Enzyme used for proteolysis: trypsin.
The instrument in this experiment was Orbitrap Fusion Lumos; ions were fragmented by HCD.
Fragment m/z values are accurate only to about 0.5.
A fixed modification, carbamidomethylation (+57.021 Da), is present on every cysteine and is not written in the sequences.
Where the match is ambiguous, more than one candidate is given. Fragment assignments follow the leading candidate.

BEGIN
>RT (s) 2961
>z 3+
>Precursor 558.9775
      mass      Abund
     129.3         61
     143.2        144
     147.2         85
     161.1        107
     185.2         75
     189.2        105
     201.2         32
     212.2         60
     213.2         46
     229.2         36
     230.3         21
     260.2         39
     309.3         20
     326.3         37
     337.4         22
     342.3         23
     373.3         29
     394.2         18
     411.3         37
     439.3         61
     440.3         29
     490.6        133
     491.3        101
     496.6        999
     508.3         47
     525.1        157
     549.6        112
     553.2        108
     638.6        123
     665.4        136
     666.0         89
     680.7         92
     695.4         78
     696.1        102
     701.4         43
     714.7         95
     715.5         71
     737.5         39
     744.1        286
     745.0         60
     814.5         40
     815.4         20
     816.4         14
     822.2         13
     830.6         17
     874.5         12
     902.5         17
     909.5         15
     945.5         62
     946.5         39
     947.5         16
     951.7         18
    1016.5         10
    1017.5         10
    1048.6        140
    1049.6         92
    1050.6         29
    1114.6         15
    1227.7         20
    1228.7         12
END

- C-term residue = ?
  It is lysine (K).

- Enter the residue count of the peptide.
  The peptide is 16 residues long.

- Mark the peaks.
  [(147.2, "y_1 +K"), (260.2, "y_2 +I"), (373.3, "y_3 +L"), (814.5, "y_7"), (951.7, "y_8 +H"), (1048.6, "y_9 +P"), (525.1, "y_9^2"), (638.6, "y_12^2 +GGI"), (695.4, "y_13^2 +N"), (744.1, "y_14^2 +P"), (496.6, "y_14^3"), (189.2, "b_2 +ST"), (129.3, "y_1-H2O"), (439.3, "b_5-H2O"), (161.1, "a_2"), (553.2, "precursor-H2O^3"), (815.4, "y_7+i"), (1049.6, "y_9+i")]

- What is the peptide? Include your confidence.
  STPNGGIPHDNLVLIK
Confidence: 0.99